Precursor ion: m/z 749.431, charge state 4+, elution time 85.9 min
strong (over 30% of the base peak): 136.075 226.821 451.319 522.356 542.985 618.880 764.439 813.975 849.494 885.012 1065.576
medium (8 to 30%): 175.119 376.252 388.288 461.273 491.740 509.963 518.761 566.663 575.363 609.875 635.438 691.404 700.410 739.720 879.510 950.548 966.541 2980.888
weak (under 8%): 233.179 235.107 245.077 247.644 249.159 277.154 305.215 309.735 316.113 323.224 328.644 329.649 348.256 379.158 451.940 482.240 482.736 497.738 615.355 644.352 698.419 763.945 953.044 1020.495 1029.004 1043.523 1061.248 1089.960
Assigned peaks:
* 136.075 = imm(Y)
* 235.107 = int AY
* 245.077 = int DE
* 249.159 = int YL-CO
* 277.154 = int YL
* 305.215 = intact tag
* 316.113 = int ADE
* 379.158 = int SYQ
* 451.319 = y1
* 522.356 = y2
* 575.363 = b5²⁺
* 609.875 = b6-H2O²⁺
* 618.880 = b6²⁺
* 635.438 = y3
* 691.404 = b7-H2O²⁺
* 700.410 = b7²⁺
* 764.439 = b8²⁺
* 813.975 = b9²⁺
* 849.494 = b10²⁺
* 879.510 = y5
* 885.012 = b11²⁺
* 950.548 = y6
* 966.541 = b12²⁺
Best hit: [+304.2071]-K[+304.2071]VQNASYQVAAYLADEIAK[+304.2071], secure
Mods: a TMTpro tag on the N-terminus, a TMTpro tag on K1 and a TMTpro tag on K19; Calculated mass: 2993.7008 Da; Share of listed intensity explained: 61%; Precursor neutral mass: 2993.695 Da

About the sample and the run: Cleaved with trypsin. The instrument was Orbitrap Fusion Lumos.